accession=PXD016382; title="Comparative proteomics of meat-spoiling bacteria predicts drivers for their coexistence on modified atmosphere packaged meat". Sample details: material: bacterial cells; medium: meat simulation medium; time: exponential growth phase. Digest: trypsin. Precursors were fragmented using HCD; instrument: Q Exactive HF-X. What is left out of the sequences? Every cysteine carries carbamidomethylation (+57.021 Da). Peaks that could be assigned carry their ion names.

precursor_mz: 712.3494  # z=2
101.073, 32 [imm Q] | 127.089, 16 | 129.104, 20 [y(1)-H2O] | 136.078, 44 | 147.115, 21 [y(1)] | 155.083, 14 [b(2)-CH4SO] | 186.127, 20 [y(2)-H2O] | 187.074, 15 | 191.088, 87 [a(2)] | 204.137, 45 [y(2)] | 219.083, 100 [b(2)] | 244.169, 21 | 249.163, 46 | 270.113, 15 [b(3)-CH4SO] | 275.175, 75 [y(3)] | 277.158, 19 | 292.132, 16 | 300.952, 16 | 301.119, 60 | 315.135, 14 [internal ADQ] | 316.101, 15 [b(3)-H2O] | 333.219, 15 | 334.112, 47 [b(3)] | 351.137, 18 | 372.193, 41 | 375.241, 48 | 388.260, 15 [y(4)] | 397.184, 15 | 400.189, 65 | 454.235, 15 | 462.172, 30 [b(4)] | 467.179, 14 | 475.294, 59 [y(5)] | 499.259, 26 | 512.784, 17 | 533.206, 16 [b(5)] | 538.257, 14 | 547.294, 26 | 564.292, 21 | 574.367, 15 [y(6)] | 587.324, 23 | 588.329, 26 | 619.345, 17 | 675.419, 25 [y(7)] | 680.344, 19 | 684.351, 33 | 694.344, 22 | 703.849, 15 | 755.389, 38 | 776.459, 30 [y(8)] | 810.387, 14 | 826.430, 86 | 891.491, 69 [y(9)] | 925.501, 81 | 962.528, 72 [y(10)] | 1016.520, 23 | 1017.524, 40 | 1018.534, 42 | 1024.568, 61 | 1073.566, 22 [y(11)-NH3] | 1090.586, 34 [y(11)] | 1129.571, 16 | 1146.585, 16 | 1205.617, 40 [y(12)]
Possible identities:
  M(ox)ADQADTTVSIAGK	high, 99%
Modifications: oxidation on M1
Formula: C57H98N16O24S
Calculated mass: 1422.6661 Da
Error: +12.8 ppm
Matched intensity: 45%
Backbone bonds with an ion: 12 of 13
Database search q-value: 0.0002
Protein: Diaminopimelate decarboxylase (lysA, A0A1D2KJ48)
Protein's organism: Brochothrix thermosphacta
Observed mass: 1422.684 Da